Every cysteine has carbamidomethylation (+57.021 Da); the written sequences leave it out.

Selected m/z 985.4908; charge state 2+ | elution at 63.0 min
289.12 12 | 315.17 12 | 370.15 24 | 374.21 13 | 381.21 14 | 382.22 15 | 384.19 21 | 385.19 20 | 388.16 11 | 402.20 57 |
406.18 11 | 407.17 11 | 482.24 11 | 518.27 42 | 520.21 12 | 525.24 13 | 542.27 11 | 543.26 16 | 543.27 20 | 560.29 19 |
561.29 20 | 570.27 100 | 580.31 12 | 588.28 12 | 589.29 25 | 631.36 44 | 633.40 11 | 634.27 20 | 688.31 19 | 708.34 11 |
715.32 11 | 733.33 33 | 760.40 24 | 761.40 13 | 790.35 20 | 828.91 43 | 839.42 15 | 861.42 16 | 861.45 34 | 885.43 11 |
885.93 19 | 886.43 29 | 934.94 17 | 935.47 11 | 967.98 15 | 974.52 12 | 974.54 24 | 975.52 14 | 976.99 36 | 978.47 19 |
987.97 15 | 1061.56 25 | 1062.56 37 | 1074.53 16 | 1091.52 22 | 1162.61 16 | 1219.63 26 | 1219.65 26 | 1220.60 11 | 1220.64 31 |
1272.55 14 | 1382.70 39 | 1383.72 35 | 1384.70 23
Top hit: TVNSWYGTSLTELHSFK, 0.99
Modified residues: none
Calculated mass: 1968.9581 Da
Precursor mass error: +4.5 ppm
Intensity explained: 53%
Bonds covered: 13 of 16
Protein: Protein-serine/threonine kinase (EDS130_LOCUS16088, A0A814BY45)
Protein positions: 80-96
Order not shown by the fragments: T1-V2, S15-K17
Explained peaks:
y3	381.21
y4	518.27
y5	631.36
y6	760.40
y7	861.45
y8	974.52
y9	1061.56
y10	1162.61
y11	1219.63
y12	1382.70
y15++	885.43
b3	315.17
b4	402.20
b5	588.28
b4-H2O	384.19
b5-H2O	570.27
b6-H2O	733.33
b7-H2O	790.35
b10-H2O	1091.52
precursor-NH3++	976.99
NSW-H2O internal	370.15
NSW internal	388.16
WYG internal	407.17
y15++ isotope	885.93
y15++ 2nd isotope	886.43
y8 isotope	975.52
y11 isotope	1220.64

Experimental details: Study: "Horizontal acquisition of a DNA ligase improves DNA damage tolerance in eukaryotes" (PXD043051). Sampled organism(s): Adineta vaga. The sample: material: whole animal soluble protein extract. The digest was prepared with trypsin. These spectra were measured on timsTOF Pro.